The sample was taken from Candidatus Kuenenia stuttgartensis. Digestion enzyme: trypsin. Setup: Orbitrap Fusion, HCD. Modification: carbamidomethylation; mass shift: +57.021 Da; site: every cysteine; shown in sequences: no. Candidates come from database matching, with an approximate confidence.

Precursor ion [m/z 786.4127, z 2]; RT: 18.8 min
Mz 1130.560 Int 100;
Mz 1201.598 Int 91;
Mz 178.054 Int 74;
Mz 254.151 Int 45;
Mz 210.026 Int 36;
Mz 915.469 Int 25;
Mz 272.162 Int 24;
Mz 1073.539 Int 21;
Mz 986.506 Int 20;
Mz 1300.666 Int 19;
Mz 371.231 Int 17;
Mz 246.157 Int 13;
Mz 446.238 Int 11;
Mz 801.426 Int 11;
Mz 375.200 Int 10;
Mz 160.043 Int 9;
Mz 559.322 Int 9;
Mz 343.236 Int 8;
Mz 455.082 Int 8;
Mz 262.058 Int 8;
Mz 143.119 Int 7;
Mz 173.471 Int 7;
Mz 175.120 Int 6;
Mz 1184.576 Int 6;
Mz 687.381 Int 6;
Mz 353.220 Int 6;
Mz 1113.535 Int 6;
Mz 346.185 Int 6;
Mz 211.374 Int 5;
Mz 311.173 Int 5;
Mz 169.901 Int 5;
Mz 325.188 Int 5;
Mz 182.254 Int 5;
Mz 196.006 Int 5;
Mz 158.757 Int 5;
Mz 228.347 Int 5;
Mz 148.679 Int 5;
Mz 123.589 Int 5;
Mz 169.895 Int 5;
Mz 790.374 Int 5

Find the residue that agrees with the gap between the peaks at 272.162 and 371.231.
Peak-to-peak difference 99.069; matches valine (V), residue mass 99.068.

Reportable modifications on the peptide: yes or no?
The answer is no.

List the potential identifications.
ASIVAGSANNQLAEAR
Estimated probability: 0.99

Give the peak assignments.
y1 175.120
y2 246.157
b3-H2O 254.151
b3 272.162
a4 343.236
b4-H2O 353.220
b4 371.231
y3 375.200
y4 446.238
y5 559.322
y6 687.381
y7 801.426
y8 915.469
y9 986.506
y10 1073.539
y11-NH3 1113.535
y11 1130.560
y12-NH3 1184.576
y12 1201.598
y13 1300.666

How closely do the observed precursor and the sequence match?
With a calculated m/z of 786.4104, the error comes to +2.9 ppm.

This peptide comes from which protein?
Leucine dehydrogenase (leuDH, Q1PXL6, Kuenenia stuttgartiensis), residues 249 to 264.